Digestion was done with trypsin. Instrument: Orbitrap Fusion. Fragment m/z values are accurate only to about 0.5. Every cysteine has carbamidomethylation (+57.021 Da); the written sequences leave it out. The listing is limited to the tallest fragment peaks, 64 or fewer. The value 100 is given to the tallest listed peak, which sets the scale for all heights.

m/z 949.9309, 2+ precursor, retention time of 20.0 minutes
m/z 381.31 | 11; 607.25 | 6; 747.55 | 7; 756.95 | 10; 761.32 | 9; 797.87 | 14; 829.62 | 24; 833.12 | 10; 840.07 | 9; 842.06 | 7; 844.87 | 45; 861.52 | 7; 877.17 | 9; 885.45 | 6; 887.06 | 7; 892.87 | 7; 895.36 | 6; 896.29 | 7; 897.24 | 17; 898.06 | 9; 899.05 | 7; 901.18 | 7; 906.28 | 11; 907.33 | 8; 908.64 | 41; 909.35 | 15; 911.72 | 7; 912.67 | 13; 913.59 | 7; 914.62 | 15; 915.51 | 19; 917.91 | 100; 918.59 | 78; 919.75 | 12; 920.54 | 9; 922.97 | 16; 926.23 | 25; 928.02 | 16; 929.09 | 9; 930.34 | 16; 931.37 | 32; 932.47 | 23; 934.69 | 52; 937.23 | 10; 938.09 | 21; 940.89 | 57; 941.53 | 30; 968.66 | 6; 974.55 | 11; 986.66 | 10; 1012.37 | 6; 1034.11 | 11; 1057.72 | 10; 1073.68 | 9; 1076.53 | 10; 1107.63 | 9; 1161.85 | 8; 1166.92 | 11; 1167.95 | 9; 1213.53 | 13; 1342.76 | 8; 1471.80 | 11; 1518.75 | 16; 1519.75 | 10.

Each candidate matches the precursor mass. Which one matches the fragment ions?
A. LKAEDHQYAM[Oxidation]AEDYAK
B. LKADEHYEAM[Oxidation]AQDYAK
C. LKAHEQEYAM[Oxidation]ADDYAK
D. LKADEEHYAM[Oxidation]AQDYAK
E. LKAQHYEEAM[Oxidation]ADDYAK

Answer: D
The b and y ions that match come to 6 for A, 10 for B, 4 for C, 13 for D and 4 for E.

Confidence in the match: high
Fragment matches: 381.31 is y3 | 1076.53 is y9 | 1213.53 is y10 | 1342.76 is y11 | 1471.80 is y12 | 829.62 is y14++ | 986.66 is b8 | 1057.72 is b9 | 1518.75 is b13 | 877.17 is b15++ | 895.36 is y8-H2O | 968.66 is b8-H2O | 940.89 is parent-H2O++ | 1519.75 is b13 isotope